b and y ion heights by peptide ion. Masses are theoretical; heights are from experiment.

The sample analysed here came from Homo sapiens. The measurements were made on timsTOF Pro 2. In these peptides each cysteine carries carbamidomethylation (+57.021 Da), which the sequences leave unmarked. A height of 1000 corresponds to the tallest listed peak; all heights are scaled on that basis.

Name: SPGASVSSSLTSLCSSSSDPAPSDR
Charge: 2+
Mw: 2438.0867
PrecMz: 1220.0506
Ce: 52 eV
m_z: [474.231, 499.251, 586.283, 642.321, 757.348, 873.431, 931.412, 974.479, 1018.444, 1105.476, 1174.595, 1265.506, 1378.590]
i: [606, 793, 973, 1000, 460, 267, 733, 540, 553, 440, 720, 360, 307]
annotation: ["y4+", "b6+", "b7+", "y6+", "y7+", "b10+", "y9+", "b11+", "y10+", "y11+", "b13+", "y12+", "y13+"]

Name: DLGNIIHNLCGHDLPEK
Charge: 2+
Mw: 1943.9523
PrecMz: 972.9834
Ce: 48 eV
m_z: [373.208, 400.183, 486.292, 513.267, 601.319, 763.410, 795.400, 990.537, 1150.567]
i: [1000, 298, 335, 404, 505, 537, 489, 335, 415]
annotation: ["y3+", "b4+", "y4+", "b5+", "y5+", "b7+", "y7+", "b9+", "b10+"]

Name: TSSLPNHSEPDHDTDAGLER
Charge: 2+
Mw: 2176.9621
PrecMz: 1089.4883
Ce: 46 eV
m_z: [545.304, 737.358, 761.379, 953.432, 1013.465]
i: [1000, 683, 960, 980, 356]
annotation: ["y5+", "b7+", "y7+", "b9+", "y9+"]

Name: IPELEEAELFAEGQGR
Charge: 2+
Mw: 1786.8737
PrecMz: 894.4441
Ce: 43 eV
m_z: [340.187, 417.220, 453.271, 546.263, 582.313, 617.300, 711.356, 764.369, 782.393, 877.453, 911.436, 1006.495, 1024.520, 1077.532, 1206.575, 1335.618, 1448.702]
i: [732, 586, 637, 338, 503, 688, 809, 318, 567, 1000, 497, 350, 478, 630, 134, 363, 433]
annotation: ["b3+", "y4+", "b4+", "y5+", "b5+", "y6+", "b6+", "y7+", "b7+", "y8+", "b8+", "y9+", "b9+", "y10+", "y11+", "y12+", "y13+"]

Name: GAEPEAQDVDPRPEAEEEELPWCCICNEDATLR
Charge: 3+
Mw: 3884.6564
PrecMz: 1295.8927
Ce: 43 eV
m_z: [847.858, 897.395, 910.900, 978.431, 1012.422, 1096.485, 1694.708]
i: [989, 739, 924, 728, 859, 1000, 467]
annotation: ["y13++", "b9+", "b17++", "y8+", "b10+", "b20++", "y13+"]

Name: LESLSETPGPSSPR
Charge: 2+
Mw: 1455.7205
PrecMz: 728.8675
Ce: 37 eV
m_z: [330.166, 543.289, 600.310, 697.363, 760.372, 798.410, 927.453, 1014.485]
i: [721, 1000, 484, 746, 885, 746, 517, 434]
annotation: ["b3+", "y5+", "y6+", "y7+", "b7+", "y8+", "y9+", "y10+"]

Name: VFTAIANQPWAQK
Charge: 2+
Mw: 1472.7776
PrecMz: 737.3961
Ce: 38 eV
m_z: [247.144, 275.171, 346.208, 348.192, 419.229, 532.288, 532.313, 603.350, 629.341, 717.393, 757.399, 845.452, 871.442, 942.479, 942.504, 1055.563, 1126.600, 1128.584, 1227.648, 1327.679, 1374.716]
i: [115, 155, 520, 149, 361, 220, 83, 121, 1000, 161, 201, 50, 17, 583, 126, 234, 121, 80, 165, 79, 141]
annotation: ["b2+", "y2+", "y3+", "b3+", "b4+", "y4+", "b5+", "b6+", "y5+", "b7+", "y6+", "b8+", "y7+", "y8+", "b9+", "y9+", "y10+", "b10+", "y11+", "b12+", "y12+"]

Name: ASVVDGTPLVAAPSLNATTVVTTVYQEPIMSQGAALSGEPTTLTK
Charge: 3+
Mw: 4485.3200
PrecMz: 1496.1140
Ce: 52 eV
m_z: [248.160, 357.213, 361.245, 472.240, 529.262, 630.309, 660.393, 727.362, 789.435, 840.446, 846.457, 901.472, 933.489, 939.515, 965.993, 1010.552, 1046.573, 1081.589, 1111.554, 1117.610, 1188.647, 1245.668, 1262.136]
i: [427, 397, 364, 213, 243, 1000, 904, 353, 323, 298, 279, 349, 232, 305, 783, 239, 235, 312, 654, 202, 250, 217, 162]
annotation: ["y2+", "b4+", "y3+", "b5+", "b6+", "b7+", "y6+", "b8+", "y7+", "b9+", "y8+", "y18++", "y9+", "b10+", "y19++", "b11+", "y10+", "b12+", "y21++", "y11+", "y12+", "y13+", "y24++"]

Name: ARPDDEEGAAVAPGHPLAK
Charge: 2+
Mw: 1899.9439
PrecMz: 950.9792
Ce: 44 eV
m_z: [428.287, 440.225, 555.252, 719.420, 960.562, 1182.539]
i: [770, 1000, 144, 532, 331, 590]
annotation: ["y4+", "b4+", "b5+", "y7+", "y10+", "b12+"]

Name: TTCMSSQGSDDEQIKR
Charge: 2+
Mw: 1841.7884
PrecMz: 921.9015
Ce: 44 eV
m_z: [303.214, 363.133, 416.298, 494.174, 581.206, 673.399, 788.426, 796.296, 853.318, 903.453, 990.485, 1047.506, 1175.565, 1262.597, 1349.629, 1480.670, 1640.700]
i: [593, 1000, 557, 737, 562, 356, 335, 376, 351, 469, 387, 340, 227, 289, 299, 314, 180]
annotation: ["y2+", "b3+", "y3+", "b4+", "b5+", "y5+", "y6+", "b7+", "b8+", "y7+", "y8+", "y9+", "y10+", "y11+", "y12+", "y13+", "y14+"]

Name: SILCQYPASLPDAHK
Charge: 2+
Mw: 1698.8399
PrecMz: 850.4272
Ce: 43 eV
m_z: [284.172, 314.207, 355.209, 470.236, 474.238, 567.289, 602.297, 680.373, 765.360, 767.405, 838.442, 862.413, 933.450, 935.495, 1098.558, 1226.616, 1386.647, 1499.731]
i: [387, 325, 318, 230, 438, 726, 474, 401, 288, 646, 292, 270, 172, 1000, 215, 343, 270, 321]
annotation: ["y2+", "b3+", "y3+", "y4+", "b4+", "y5+", "b5+", "y6+", "b6+", "y7+", "y8+", "b7+", "b8+", "y9+", "y10+", "y11+", "y12+", "y13+"]

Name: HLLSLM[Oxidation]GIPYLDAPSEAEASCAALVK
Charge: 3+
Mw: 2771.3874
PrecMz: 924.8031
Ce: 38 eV
m_z: [501.340, 510.263, 661.370, 666.827, 685.363, 812.924, 819.439, 881.491, 1003.001, 1235.594, 1332.646, 1369.718, 1440.755]
i: [781, 868, 550, 656, 861, 576, 1000, 675, 993, 689, 675, 464, 351]
annotation: ["y5+", "y10++", "y6+", "y13++", "b12++", "b15++", "y8+", "b8+", "y19++", "y12+", "y13+", "b12+", "b13+"]

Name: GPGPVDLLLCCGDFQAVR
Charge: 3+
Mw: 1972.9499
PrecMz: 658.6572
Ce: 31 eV
m_z: [620.352, 636.335, 735.378, 749.419, 792.400, 862.503, 952.431, 1112.461, 1225.545]
i: [663, 548, 1000, 64, 630, 312, 675, 299, 439]
annotation: ["y5+", "b7+", "y6+", "b8+", "y7+", "b9+", "y8+", "y9+", "y10+"]